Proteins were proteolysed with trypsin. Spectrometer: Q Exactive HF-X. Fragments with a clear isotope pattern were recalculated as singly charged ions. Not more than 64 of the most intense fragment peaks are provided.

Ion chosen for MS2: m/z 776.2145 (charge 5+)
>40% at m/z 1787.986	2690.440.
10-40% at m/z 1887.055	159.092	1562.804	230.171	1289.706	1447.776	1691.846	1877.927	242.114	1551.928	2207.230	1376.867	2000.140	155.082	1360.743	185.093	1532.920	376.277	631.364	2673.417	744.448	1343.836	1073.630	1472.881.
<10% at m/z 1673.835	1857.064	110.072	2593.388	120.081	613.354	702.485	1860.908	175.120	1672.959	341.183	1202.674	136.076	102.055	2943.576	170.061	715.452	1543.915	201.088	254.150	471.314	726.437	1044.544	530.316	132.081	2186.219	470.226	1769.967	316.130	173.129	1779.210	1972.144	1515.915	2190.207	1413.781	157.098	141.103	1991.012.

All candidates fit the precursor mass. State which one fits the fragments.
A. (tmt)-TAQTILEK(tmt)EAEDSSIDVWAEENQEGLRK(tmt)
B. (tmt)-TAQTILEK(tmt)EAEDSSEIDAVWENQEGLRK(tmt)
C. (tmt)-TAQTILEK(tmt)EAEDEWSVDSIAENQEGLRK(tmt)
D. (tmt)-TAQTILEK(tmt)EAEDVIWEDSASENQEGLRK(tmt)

The answer is (tmt)-TAQTILEK(tmt)EAEDVIWEDSASENQEGLRK(tmt), option D.

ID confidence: very high
Marked peaks:
102.06  imm. E
159.09  imm. W
201.09  int EA
230.17  cleaved tag
316.13  int WE
376.28  y1
530.32  b3
613.35  b4-H2O
631.36  b4
702.49  y4
726.44  b5-H2O
744.45  b5
1073.63  y7
1202.67  y8
1289.71  y9
1343.84  b8
1360.74  y10
1447.78  y11
1472.88  b9
1515.92  a10
1543.92  b10
1562.80  y12
1672.96  b11
1673.84  y13-H2O
1691.85  y13
1769.97  b12-H2O
1787.99  b12
1860.91  y14-NH3
1877.93  y14
1887.06  b13
1972.14  a14
1991.01  y15
2000.14  b14
2186.22  b15